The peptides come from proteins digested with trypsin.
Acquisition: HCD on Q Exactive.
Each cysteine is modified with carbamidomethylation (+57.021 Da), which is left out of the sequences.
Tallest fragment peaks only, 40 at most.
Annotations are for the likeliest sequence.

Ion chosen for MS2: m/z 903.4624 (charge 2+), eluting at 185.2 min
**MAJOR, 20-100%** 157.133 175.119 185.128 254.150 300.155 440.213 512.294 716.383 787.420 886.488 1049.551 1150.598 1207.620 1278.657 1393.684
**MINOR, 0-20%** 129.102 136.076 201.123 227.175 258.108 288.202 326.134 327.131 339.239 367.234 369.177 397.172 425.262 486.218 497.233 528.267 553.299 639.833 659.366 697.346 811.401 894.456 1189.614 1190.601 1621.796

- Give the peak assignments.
  175.119 = y1 +R, 288.202 = y2 +L, 425.262 = y3 +H, 512.294 = y4 +S, 659.366 = y5 +F, 716.383 = y6 +G, 787.420 = y7 +A, 886.488 = y8 +V, 1049.551 = y9 +Y, 1150.598 = y10 +T, 1207.620 = y11 +G, 1278.657 = y12 +A, 639.833 = y12^2, 1393.684 = y13 +D, 697.346 = y13^2, 1621.796 = y15 +S(+27.99)I, 811.401 = y15^2, 185.128 = b2 +AL, 300.155 = b3 +S(+27.99), 528.267 = b5 +ID, 1189.614 = y11-18, 1190.601 = y11-17, 157.133 = a2, 894.456 = precursor-18^2, 136.076 = immonium Y

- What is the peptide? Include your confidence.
  ALS(+27.99)IDAGTYVAGFSHLR (85%); else other (15%)

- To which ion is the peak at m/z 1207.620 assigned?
  The identity of the m/z 1207.620 peak is y11: the last 11 residues (GTYVAGFSHLR), charge 1+.

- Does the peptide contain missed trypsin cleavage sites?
  Zero.

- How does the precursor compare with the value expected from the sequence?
  The computed m/z is 903.4627; the error is therefore -0.3 ppm.